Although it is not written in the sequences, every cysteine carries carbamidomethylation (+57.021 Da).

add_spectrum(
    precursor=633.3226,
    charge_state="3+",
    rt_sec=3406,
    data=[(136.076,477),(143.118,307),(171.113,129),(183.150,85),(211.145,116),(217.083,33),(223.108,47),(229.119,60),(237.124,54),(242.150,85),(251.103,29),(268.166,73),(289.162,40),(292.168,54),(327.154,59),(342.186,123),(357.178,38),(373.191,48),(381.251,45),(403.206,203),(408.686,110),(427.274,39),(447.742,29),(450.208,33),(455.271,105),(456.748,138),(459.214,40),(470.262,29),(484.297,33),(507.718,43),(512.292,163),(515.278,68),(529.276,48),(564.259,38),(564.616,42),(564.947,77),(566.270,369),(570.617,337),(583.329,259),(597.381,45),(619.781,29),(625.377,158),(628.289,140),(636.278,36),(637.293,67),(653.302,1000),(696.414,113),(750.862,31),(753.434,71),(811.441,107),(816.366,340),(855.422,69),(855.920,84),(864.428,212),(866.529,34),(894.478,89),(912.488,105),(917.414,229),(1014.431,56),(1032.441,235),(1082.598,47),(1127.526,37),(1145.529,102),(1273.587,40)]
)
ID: GLPLMIQIDTYSYNNR - firm, 99%
Calculated monoisotopic mass: 1896.9404 Da; Explained intensity: 83%; Neutral mass: 1896.946 Da
Annotation:
- 136.076: immonium Y
- 143.118: a(2)
- 171.113: b(2)
- 183.150: LP-CO internal
- 211.145: LP internal
- 217.083: DT internal
- 223.108: YS-CO internal
- 229.119: ID internal
- 242.150: IQ internal
- 251.103: YS internal
- 268.166: b(3)
- 289.162: y(2)
- 327.154: y(5)++
- 342.186: PLM internal
- 357.178: QID internal
- 373.191: MIQ internal
- 381.251: b(4)
- 403.206: y(3)
- 408.686: y(6)++
- 450.208: y(7)-H2O++
- 455.271: LPLM internal
- 459.214: y(7)++
- 470.262: IQID internal
- 484.297: a(5)
- 507.718: y(8)-H2O++
- 512.292: b(5)
- 564.259: y(9)-H2O++
- 566.270: y(4)
- 583.329: PLMIQ internal
- 597.381: a(6)
- 625.377: b(6)
- 628.289: y(10)-H2O++
- 636.278: y(5)-NH3
- 637.293: y(10)++
- 653.302: y(5)
- 696.414: PLMIQI internal
- 753.434: b(7)
- 816.366: y(6)
- 855.422: y(14)-H2O++
- 855.920: y(14)-NH3++
- 864.428: y(14)++
- 917.414: y(7)
- 1014.431: y(8)-H2O
- 1032.441: y(8)
- 1082.598: b(10)
- 1145.529: y(9)
- 1273.587: y(10)

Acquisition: The material is from Homo sapiens. Digestion of the proteins employed trypsin. Fragmentation was done with HCD.